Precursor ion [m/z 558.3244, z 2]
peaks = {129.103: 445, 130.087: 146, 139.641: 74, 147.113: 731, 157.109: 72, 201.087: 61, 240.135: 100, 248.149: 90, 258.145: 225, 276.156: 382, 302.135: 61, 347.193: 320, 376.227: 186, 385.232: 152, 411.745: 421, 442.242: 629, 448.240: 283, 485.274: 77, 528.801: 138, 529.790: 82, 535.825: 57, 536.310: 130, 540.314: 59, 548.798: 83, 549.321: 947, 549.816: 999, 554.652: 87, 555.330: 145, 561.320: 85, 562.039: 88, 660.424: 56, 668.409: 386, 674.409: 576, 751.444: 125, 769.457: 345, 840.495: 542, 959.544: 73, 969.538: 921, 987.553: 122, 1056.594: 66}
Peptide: RGLDLLTAEK (99%)
Mods: none
Elemental formula: C48H86N14O16
Monoisotopic mass: 1114.6346 Da
Neutral mass: 1114.634 Da
Residues whose order the peaks leave open: G2-D4
Peak annotations: 147.113 (y1), 276.156 (y2), 347.193 (y3), 448.240 (y4), 561.320 (y5), 674.409 (y6), 959.544 (y9), 442.242 (b4), 555.330 (b5), 668.409 (b6), 769.457 (b7), 385.232 (b7²⁺), 840.495 (b8), 969.538 (b9), 485.274 (b9²⁺), 129.103 (y1-H2O), 130.087 (y1-NH3), 258.145 (y2-H2O), 751.444 (b7-H2O), 376.227 (b7-H2O²⁺), 411.745 (b8-H2O²⁺), 549.321 (precursor-H2O²⁺), 549.816 (precursor-NH3²⁺), 201.087 (AE internal), 302.135 (TAE internal)

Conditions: Spectra were acquired by HCD fragmentation. Sample: chemically synthesised peptides.